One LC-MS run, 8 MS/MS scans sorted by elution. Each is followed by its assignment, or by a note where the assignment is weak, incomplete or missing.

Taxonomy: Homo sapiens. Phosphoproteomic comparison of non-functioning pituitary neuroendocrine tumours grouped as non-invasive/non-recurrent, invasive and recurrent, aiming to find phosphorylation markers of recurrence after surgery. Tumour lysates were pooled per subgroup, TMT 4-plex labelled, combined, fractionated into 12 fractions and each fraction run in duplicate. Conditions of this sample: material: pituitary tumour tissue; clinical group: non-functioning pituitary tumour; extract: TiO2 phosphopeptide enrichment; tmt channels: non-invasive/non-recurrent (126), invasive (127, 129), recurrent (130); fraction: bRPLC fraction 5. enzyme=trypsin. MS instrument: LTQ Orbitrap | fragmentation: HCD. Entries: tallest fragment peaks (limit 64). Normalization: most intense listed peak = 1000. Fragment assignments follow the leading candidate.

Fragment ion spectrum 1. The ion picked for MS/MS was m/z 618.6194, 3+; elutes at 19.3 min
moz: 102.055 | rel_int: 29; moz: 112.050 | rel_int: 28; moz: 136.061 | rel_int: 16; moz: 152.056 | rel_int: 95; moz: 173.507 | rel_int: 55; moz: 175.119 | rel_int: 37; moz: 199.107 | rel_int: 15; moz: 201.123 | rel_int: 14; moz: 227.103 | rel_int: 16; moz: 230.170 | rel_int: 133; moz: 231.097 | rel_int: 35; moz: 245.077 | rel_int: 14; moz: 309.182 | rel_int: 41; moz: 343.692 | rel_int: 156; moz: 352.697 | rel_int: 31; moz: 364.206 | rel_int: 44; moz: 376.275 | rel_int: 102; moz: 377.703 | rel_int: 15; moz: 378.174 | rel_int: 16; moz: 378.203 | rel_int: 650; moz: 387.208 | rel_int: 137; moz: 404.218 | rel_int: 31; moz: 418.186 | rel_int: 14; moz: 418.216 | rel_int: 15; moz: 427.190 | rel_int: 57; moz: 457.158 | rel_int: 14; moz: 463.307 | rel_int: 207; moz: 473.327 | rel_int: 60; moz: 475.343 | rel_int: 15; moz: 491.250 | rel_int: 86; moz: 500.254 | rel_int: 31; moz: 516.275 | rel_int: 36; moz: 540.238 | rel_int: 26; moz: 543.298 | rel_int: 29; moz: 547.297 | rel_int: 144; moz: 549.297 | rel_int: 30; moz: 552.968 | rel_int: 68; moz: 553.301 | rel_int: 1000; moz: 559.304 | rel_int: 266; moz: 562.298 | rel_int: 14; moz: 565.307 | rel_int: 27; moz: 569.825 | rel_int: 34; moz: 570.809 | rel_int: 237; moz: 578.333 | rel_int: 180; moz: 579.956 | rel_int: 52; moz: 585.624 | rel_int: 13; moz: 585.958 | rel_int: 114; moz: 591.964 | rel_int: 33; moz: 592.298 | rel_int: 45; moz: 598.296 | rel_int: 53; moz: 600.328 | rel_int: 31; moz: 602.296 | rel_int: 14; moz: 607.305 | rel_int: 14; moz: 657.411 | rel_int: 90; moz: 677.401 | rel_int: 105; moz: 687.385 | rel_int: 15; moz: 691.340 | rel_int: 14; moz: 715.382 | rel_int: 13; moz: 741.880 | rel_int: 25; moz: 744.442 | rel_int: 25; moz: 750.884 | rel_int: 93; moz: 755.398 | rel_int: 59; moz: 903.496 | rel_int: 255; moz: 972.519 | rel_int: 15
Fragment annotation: 376.275 [y1 +K[TMT6plex]], 463.307 [y2 +S], 578.333 [y3 +D], 677.401 [y4 +V], 903.496 [y6 +PE], 309.182 [b4++], 972.519 [y7-H3PO4], 600.328 [b4-NH3], 343.692 [b5-H3PO4++], 427.190 [b6-H3PO4++], 540.238 [b8-H3PO4++], 585.958 [parent-H3PO4+++], 102.055 [E immonium], 230.170 [cleaved tag]
Interpretation: [TMT6plex]-SRSGS[Phospho]S[Phospho]PEVDSK[TMT6plex]
Estimated confidence: probable

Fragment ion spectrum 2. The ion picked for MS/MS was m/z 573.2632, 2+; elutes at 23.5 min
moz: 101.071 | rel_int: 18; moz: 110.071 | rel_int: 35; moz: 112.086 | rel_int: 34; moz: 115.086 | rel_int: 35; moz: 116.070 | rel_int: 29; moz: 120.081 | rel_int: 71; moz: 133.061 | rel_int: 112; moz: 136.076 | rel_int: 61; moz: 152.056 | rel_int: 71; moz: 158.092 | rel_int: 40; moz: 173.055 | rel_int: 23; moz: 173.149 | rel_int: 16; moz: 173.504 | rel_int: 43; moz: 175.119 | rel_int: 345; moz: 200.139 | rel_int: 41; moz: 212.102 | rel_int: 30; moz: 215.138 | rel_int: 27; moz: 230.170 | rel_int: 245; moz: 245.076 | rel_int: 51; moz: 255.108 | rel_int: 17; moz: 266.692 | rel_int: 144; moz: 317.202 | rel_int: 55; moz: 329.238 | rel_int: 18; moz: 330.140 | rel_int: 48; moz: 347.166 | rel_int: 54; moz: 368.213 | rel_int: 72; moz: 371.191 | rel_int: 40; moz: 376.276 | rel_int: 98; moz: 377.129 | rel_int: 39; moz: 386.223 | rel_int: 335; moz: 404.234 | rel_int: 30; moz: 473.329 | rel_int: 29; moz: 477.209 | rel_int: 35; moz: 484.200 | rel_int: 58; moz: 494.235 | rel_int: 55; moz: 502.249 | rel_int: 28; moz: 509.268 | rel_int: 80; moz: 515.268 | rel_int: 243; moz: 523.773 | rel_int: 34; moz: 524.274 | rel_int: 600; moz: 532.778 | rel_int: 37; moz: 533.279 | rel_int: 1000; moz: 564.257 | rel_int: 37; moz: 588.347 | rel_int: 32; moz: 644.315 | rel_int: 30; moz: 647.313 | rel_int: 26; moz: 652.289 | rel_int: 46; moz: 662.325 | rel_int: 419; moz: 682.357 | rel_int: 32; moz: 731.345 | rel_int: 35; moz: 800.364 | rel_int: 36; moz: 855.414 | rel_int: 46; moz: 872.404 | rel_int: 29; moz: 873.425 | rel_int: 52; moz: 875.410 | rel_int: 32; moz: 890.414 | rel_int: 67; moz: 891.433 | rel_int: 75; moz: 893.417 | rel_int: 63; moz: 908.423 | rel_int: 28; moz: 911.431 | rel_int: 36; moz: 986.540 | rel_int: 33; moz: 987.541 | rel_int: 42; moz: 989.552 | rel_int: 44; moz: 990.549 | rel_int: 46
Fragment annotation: 175.119 [y1 +R], 347.166 [y3 +GD], 494.235 [y4 +F], 662.325 [y6 +PA], 317.202 [b1 +[TMT6plex]-S], 484.200 [b2 +S[Phospho]], 652.289 [b4 +PA], 158.092 [y1-NH3], 330.140 [y3-NH3], 477.209 [y4-NH3], 644.315 [y6-H2O], 731.345 [y7-H3PO4], 386.223 [b2-H3PO4], 873.425 [b7-H3PO4], 524.274 [parent-H3PO4++], 564.257 [parent-H2O++], 173.055 [internal GD], 112.086 [R-NH3 immonium], 120.081 [F immonium], 230.170 [cleaved tag]
Interpretation: [TMT6plex]-SS[Phospho]PAFGDR
Estimated confidence: confident

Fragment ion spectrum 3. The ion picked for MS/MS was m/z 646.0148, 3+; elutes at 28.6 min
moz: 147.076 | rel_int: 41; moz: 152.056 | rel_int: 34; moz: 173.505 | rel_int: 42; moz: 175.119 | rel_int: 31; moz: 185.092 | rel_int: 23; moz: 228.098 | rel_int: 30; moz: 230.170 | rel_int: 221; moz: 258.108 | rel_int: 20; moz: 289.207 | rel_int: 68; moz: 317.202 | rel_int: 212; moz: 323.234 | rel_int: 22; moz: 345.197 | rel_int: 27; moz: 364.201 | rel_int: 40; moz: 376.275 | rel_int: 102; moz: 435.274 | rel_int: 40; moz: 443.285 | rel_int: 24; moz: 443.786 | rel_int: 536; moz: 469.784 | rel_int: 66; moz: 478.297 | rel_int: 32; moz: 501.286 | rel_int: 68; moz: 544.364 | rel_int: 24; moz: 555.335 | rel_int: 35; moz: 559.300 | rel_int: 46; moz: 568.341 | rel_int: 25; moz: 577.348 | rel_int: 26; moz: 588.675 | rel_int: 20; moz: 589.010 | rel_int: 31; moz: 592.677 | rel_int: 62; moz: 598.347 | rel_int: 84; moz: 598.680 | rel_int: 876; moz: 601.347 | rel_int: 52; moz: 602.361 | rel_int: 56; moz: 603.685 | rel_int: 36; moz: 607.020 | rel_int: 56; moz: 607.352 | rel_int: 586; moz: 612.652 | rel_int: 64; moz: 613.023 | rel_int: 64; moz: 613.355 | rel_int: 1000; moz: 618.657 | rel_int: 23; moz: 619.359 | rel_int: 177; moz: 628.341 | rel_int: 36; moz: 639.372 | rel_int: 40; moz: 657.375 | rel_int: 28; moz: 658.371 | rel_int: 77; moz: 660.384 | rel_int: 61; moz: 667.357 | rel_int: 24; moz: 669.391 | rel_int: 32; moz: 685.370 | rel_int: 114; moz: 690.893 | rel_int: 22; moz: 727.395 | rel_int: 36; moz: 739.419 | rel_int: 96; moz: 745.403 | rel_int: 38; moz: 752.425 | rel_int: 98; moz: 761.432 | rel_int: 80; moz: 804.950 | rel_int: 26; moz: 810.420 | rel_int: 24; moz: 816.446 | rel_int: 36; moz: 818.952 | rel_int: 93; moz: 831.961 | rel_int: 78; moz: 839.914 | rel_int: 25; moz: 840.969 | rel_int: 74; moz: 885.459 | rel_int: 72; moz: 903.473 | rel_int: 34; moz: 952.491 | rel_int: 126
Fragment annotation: 376.275 [y1 +K[TMT6plex]], 323.234 [y3++ +LR], 443.786 [y6++ +PGS], 810.420 [y13++], 317.202 [b1 +[TMT6plex]-S], 501.286 [b3 +PS], 685.370 [b5 +PS], 435.274 [y6-NH3++], 478.297 [y7-H3PO4++], 577.348 [y9-H3PO4++], 669.391 [y11-H3PO4++], 761.432 [y13-H3PO4++], 667.357 [b5-H2O], 952.491 [b8-H3PO4], 289.207 [a1], 657.375 [a5], 613.355 [parent-H3PO4+++], 185.092 [internal PS], 230.170 [cleaved tag]
Interpretation: [TMT6plex]-SPSPSPTS[Phospho]PGSLRK[TMT6plex]
Estimated confidence: confident

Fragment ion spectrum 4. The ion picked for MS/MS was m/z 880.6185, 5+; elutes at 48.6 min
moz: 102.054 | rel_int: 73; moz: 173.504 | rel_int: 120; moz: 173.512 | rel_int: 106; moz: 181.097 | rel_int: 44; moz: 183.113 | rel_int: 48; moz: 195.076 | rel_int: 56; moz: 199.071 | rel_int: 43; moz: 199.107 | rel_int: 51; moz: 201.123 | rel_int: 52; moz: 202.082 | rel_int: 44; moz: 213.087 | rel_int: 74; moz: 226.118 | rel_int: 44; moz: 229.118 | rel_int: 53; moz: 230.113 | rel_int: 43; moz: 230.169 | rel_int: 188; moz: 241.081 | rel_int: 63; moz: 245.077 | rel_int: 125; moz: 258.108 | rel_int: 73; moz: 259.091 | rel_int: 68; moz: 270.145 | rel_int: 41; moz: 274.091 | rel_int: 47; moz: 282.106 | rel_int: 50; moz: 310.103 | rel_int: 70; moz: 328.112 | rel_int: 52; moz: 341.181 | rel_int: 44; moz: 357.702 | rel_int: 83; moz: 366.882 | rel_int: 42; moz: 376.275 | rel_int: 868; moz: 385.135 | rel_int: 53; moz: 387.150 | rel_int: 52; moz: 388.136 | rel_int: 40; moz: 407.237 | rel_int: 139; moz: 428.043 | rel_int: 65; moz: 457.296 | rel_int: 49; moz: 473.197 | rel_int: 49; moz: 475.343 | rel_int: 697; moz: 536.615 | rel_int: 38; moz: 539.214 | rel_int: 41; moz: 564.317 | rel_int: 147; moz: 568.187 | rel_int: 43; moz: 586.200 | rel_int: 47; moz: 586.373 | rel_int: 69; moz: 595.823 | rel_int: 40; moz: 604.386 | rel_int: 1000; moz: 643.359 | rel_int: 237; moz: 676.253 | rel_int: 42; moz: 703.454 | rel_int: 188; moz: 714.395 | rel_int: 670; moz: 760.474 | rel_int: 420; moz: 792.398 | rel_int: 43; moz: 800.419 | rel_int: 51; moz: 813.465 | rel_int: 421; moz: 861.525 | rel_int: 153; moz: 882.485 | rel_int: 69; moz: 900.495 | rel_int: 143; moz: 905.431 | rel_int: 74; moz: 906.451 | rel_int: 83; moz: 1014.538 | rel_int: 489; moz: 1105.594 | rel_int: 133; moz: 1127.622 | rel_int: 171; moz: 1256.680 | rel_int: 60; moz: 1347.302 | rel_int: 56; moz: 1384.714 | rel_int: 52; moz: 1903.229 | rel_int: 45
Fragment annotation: 376.275 [y1 +K[TMT6plex]], 475.343 [y2 +V], 604.386 [y3 +E], 703.454 [y4 +V], 760.474 [y5 +G], 861.525 [y6 +T], 1105.594 [y8 +DE], 457.296 [b2 +[TMT6plex]-VQ], 643.359 [b4 +GE], 714.395 [b5 +A], 813.465 [b6 +V], 900.495 [b7 +S], 1014.538 [b8 +N], 1127.622 [b9 +I], 1384.714 [b11 +QE], 586.373 [y3-H2O], 882.485 [b7-H2O], 181.097 [internal PT-H2O], 183.113 [internal TV-H2O], 199.107 [internal PT], 201.123 [internal TV], 202.082 [internal SN], 229.118 [internal EV], 230.113 [internal TQ], 241.081 [internal EE-H2O], 245.077 [internal DE], 258.108 [internal QE], 259.091 [internal EE], 387.150 [internal QEE], 388.136 [internal EEE], 473.197 [internal QENT], 102.054 [E immonium], 230.169 [cleaved tag]
Interpretation: [TMT6plex]-VQGEAVSNIQENTQT[Phospho]PTVQEESEEEEVDETGVEVK[TMT6plex]
Estimated confidence: possible
Other possibilities: [TMT6plex]-VQGEAVSNIQENTQTPTVQEES[Phospho]EEEEVDETGVEVK[TMT6plex], unlikely; [TMT6plex]-VQGEAVSNIQENTQTPT[Phospho]VQEESEEEEVDETGVEVK[TMT6plex], unlikely; [TMT6plex]-VQGEAVSNIQENT[Phospho]QTPTVQEESEEEEVDETGVEVK[TMT6plex], unlikely
The site of the modification is ambiguous.

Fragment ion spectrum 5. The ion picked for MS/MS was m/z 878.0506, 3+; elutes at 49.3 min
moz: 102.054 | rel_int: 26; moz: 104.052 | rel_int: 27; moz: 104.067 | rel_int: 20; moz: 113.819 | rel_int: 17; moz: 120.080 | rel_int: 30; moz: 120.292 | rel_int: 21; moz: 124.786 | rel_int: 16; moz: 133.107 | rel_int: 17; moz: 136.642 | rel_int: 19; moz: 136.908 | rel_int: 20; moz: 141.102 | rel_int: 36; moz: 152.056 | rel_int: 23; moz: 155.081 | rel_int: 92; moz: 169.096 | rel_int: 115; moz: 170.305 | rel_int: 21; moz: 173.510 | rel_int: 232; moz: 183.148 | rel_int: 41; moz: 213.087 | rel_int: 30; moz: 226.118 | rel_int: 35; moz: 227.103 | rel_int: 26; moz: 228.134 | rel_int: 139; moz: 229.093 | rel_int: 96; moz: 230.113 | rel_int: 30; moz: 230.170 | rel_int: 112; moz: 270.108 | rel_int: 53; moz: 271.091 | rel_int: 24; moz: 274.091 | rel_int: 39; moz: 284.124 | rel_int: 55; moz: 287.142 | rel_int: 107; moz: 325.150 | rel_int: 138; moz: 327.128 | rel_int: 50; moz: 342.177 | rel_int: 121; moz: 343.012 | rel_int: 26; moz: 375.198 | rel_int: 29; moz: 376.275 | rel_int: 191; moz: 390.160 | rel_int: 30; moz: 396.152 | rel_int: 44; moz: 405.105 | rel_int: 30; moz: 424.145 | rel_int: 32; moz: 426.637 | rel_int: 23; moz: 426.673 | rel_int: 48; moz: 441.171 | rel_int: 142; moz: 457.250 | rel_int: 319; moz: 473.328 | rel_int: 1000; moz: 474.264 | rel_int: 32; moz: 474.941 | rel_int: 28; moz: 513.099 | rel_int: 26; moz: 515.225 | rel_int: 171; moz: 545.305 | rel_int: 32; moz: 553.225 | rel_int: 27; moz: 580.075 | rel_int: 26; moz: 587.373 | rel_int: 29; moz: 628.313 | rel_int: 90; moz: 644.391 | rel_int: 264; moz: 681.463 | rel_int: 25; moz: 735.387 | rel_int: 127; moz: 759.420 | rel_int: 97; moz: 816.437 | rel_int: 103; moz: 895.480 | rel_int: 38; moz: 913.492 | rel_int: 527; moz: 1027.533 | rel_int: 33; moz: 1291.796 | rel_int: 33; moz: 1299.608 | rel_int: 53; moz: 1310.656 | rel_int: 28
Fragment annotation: 376.275 [y1 +K[TMT6plex]], 473.328 [y2 +P], 587.373 [y3 +N], 644.391 [y4 +G], 759.420 [y5 +D], 816.437 [y6 +G], 913.492 [y7 +P], 457.250 [y7++], 1027.533 [y8 +N], 287.142 [b2 +[Acetyl]-ML], 515.225 [b4 +NN], 628.313 [b5 +L], 895.480 [y7-H2O], 155.081 [internal PG], 228.134 [internal LN], 229.093 [internal NN], 270.108 [internal PGD], 327.128 [internal PGDG], 342.177 [internal LNN], 405.105 [internal DC[Carbamidomethyl]E], 441.171 [internal PGDGN], 102.054 [E immonium], 104.052 [M immonium], 230.170 [cleaved tag]
Interpretation: [Acetyl]-MLNNLTDC[Carbamidomethyl]EDGDGGANPGDGNPK[TMT6plex]
Estimated confidence: confident

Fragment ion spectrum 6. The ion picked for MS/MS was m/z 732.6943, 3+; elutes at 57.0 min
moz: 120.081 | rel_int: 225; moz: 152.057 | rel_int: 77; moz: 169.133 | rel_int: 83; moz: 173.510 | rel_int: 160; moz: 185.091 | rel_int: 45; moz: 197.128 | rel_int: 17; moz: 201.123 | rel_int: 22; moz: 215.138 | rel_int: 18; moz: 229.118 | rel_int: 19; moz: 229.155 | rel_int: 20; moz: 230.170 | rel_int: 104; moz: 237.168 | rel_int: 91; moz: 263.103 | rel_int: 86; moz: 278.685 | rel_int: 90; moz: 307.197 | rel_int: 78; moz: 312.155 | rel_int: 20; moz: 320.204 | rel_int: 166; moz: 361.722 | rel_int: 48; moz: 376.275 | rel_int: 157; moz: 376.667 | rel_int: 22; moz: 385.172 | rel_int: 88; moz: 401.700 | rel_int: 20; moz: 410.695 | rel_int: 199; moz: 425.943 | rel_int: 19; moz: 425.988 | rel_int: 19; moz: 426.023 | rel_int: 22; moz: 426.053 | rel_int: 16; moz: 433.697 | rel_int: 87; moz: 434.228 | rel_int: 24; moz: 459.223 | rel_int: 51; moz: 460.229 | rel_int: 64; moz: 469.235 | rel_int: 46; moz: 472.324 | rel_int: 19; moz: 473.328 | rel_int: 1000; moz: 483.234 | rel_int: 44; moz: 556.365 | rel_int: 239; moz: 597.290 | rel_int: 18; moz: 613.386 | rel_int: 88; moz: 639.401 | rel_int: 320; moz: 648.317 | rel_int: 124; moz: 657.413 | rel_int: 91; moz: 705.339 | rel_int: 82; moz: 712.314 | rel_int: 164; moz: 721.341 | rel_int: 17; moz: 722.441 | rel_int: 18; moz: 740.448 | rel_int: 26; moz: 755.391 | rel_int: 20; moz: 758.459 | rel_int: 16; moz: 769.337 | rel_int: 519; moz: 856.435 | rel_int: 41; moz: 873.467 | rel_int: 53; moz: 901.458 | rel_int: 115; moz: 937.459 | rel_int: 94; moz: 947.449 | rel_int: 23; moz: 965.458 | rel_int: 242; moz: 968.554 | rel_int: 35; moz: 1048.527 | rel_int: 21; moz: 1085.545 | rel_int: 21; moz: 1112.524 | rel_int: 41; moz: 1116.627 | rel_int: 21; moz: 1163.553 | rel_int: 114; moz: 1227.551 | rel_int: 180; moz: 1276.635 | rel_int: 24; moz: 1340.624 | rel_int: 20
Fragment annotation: 376.275 [y1 +K[TMT6plex]], 473.328 [y2 +P], 237.168 [y2++], 755.391 [y4 +TT[Phospho]], 856.435 [y5 +T], 434.228 [b2 +[TMT6plex]-GM[Oxidation]], 597.290 [b3 +Y], 712.314 [b4 +D], 769.337 [b5 +G], 965.458 [b7 +PV], 1112.524 [b8 +F], 1227.551 [b9 +D], 1340.624 [b10 +L], 556.365 [y3-H3PO4], 278.685 [y3-H3PO4++], 657.413 [y4-H3PO4], 758.459 [y5-H3PO4], 648.317 [b4-CH4SO], 705.339 [b5-CH4SO], 901.458 [b7-CH4SO], 947.449 [b7-H2O], 1048.527 [b8-CH4SO], 1163.553 [b9-CH4SO], 1276.635 [b10-CH4SO], 937.459 [a7], 169.133 [internal PV-CO], 197.128 [internal PV], 201.123 [internal DL-CO], 215.138 [internal LT], 229.118 [internal DL], 263.103 [internal FD], 459.223 [internal PVFD], 120.081 [F immonium], 230.170 [cleaved tag]
Interpretation: [TMT6plex]-GM[Oxidation]YDGPVFDLTTT[Phospho]PK[TMT6plex]
Estimated confidence: confident

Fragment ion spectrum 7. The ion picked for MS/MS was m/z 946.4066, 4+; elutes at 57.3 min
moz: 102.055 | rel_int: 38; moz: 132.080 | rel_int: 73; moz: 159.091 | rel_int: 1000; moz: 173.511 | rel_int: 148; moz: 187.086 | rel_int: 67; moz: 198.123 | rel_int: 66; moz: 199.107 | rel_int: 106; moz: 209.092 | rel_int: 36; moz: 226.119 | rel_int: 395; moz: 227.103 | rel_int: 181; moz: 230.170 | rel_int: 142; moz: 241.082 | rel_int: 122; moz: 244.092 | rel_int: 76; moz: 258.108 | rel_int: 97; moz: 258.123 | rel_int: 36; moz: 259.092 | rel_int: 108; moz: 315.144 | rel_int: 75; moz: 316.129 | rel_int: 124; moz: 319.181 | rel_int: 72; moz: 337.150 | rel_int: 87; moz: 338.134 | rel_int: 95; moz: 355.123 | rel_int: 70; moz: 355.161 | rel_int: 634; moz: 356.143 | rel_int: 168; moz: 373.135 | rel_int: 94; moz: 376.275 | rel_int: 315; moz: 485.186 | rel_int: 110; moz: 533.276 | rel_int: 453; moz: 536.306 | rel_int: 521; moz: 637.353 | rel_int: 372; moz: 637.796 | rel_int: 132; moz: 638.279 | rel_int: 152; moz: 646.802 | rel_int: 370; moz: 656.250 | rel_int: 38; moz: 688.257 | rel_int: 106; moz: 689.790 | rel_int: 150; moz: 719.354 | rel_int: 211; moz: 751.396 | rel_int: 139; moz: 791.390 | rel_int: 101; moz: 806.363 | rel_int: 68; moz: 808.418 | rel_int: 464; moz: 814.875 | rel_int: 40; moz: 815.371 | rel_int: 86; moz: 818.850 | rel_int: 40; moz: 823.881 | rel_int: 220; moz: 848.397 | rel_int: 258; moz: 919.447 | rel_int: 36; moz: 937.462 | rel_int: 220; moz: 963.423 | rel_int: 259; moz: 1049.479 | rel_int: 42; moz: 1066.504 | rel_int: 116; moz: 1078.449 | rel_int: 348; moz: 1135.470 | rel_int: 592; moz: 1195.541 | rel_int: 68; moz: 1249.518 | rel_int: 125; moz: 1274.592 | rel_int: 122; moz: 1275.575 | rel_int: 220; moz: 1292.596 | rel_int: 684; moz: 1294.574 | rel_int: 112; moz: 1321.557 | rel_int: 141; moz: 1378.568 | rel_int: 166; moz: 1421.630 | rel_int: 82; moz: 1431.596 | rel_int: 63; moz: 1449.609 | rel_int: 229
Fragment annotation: 376.275 [y1 +K[TMT6plex]], 536.306 [y2 +C[Carbamidomethyl]], 637.353 [y3 +T], 319.181 [y3++], 751.396 [y4 +N], 808.418 [y5 +G], 937.462 [y6 +E], 1066.504 [y7 +E], 1195.541 [y8 +E], 1292.596 [y9 +P], 646.802 [y9++], 1421.630 [y10 +E], 823.881 [y12++ +PQ], 533.276 [b3 +[TMT6plex]-STD], 719.354 [b4 +W], 848.397 [b5 +E], 963.423 [b6 +D], 1078.449 [b7 +D], 1135.470 [b8 +G], 1321.557 [b9 +W], 1378.568 [b10 +G], 1449.609 [b11 +A], 791.390 [y5-NH3], 919.447 [y6-H2O], 1049.479 [y7-NH3], 1274.592 [y9-H2O], 1275.575 [y9-NH3], 637.796 [y9-H2O++], 814.875 [y12-H2O++], 815.371 [y12-NH3++], 1431.596 [b11-H2O], 198.123 [internal PQ-CO], 199.107 [internal EP-CO], 209.092 [internal EP-H2O], 226.119 [internal PQ], 227.103 [internal EP], 241.082 [internal EE-H2O], 244.092 [internal EN], 258.108 [internal QE], 258.123 [internal AW], 259.092 [internal EE], 315.144 [internal WGA], 316.129 [internal WE], 337.150 [internal EPQ-H2O], 338.134 [internal EPE-H2O], 355.123 [internal EEN-H2O], 355.161 [internal EPQ], 356.143 [internal EPE], 373.135 [internal EEN], 485.186 [internal EPEE], 656.250 [internal PEEEGN], 102.055 [E immonium], 159.091 [W immonium], 230.170 [cleaved tag]
Interpretation: [TMT6plex]-STDWEDDGWGAWEENEPQEPEEEGNTC[Carbamidomethyl]K[TMT6plex]
Estimated confidence: confident

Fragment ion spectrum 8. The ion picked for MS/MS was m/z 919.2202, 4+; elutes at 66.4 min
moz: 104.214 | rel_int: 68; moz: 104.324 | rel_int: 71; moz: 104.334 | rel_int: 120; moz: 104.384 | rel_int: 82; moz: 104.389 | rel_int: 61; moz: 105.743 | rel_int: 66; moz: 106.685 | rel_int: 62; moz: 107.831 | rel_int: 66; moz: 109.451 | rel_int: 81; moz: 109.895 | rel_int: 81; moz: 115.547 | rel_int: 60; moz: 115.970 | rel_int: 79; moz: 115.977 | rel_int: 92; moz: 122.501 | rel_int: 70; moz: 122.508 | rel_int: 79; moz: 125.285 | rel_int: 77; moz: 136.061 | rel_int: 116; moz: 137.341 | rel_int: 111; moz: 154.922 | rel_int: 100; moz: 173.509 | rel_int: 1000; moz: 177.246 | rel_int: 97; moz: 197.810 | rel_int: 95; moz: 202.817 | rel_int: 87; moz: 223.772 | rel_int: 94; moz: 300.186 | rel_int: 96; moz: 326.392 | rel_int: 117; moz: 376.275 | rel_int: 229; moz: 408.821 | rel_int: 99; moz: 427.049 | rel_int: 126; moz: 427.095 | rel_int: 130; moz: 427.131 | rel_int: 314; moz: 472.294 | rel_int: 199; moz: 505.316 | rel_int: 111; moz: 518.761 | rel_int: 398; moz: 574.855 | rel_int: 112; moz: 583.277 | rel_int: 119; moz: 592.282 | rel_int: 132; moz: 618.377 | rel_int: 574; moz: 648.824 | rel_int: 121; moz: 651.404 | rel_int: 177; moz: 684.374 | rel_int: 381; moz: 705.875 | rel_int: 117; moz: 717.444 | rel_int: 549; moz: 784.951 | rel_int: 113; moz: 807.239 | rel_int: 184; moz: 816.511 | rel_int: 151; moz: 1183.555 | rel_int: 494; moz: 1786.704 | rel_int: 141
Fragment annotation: 376.275 [y1 +K[TMT6plex]], 618.377 [y4 +GNA], 717.444 [y5 +V], 816.511 [y6 +V], 784.951 [y13++], 472.294 [b2 +[TMT6plex]-EI], 684.374 [b4 +PD], 1183.555 [b9]
Interpretation: [TMT6plex]-EIPDPDSAELLC[Carbamidomethyl]C[Carbamidomethyl]TFQPVNNNLTVVGNAK[TMT6plex]
Estimated confidence: probable